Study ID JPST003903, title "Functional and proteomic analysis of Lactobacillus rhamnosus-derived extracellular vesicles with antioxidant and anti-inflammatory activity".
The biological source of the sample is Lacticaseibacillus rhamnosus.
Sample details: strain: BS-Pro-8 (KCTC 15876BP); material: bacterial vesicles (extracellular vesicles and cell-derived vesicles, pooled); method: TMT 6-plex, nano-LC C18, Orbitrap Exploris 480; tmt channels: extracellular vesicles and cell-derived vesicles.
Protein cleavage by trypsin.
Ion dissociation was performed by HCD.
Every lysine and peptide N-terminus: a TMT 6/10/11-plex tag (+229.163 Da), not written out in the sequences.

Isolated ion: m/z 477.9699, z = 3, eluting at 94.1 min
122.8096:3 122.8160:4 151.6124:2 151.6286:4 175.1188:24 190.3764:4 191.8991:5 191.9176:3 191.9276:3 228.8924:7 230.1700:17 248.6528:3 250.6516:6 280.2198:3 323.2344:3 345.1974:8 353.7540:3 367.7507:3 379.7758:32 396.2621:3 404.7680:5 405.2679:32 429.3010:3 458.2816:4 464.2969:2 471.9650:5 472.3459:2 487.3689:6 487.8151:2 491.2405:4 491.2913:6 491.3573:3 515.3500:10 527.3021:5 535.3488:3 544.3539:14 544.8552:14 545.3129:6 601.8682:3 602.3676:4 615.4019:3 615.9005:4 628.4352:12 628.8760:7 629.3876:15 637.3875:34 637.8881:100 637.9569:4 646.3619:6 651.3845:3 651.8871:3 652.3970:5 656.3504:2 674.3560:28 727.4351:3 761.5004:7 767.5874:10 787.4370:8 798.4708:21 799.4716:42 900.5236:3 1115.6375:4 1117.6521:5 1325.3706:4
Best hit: DISEILKR
Certainty: near certain
Mods: only the fixed ones
Theoretical neutral mass: 1430.8863 Da
Mass error: +1.1 ppm
Share of listed intensity explained: 34%
Source protein: Small ribosomal subunit protein uS8 (rpsH, J7MB02)
Position in protein: 35-42
Neutral mass: 1430.888 Da
Order not shown by the fragments: none
Fragment assignments:
  379.78 y4(2+)
  674.36 b4
  175.12 y1
  230.17 intact tag
  544.86 y7(2+) iso1
  544.35 y7(2+)
  628.44 y3-NH3
  515.35 y2-NH3
  345.20 b1
  787.44 b5
  545.31 b3
  646.36 a4
  527.30 b3-H2O
  471.97 prec-H2O(3+)
  458.28 b2
  323.23 y3(2+)
  900.52 b6
  535.35 y7-H2O(2+)
  487.82 y6(2+)
  656.35 b4-H2O